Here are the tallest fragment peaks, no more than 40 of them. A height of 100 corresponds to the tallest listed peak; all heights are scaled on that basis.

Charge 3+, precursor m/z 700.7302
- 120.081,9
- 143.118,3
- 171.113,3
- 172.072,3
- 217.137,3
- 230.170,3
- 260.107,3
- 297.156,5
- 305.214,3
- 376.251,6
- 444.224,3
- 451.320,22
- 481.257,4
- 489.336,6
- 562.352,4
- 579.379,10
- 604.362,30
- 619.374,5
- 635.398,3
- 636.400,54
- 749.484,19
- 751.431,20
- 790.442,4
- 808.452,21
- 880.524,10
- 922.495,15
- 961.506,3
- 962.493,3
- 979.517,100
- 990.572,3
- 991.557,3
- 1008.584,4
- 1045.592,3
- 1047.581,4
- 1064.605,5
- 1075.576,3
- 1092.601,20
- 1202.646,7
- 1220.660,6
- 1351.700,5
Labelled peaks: b7 (979.517) | y3 (636.400) | b3 (604.362) | y1 (451.320) | b5 (808.452) | b8 (1092.601) | b4 (751.431) | y4 (749.484) | b6 (922.495) | y5 (880.524) | y2 (579.379) | immonium F (120.081) | b9-H2O (1202.646) | b9 (1220.660) | b2 (489.336) | b1 (376.251) | b10 (1351.700) | a8 (1064.605) | y3-NH3 (619.374) | y6 (1008.584) | y2-NH3 (562.352) | b5-H2O (790.442) | whole tag (305.214) | b8-NH3 (1075.576) | b7-NH3 (962.493) | internal GL-CO (143.118) | internal GN (172.072) | y6-NH3 (991.557) | b7-H2O (961.506) | internal GL (171.113) | internal QM (260.107)
Likeliest peptide: (+304.21)-ALDFGNGLQMLGQK(+304.21) (99%)
Modified residues: a TMTpro tag on the N-terminus and a TMTpro tag on K14 | Monoisotopic mass: 2099.1694 Da | Mass error: -0.3 ppm | Matched intensity: 93% | Bonds covered: 13 of 13 | Source protein: Fatty acid CoA ligase Acsl3 (Acsl3, Q63151) | Measured neutral mass: 2099.169 Da

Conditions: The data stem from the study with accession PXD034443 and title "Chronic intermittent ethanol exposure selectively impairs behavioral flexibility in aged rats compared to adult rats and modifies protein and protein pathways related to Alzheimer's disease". Organism of origin: Rattus norvegicus. Digestion enzyme: trypsin. The peptides were measured on Q Exactive HF.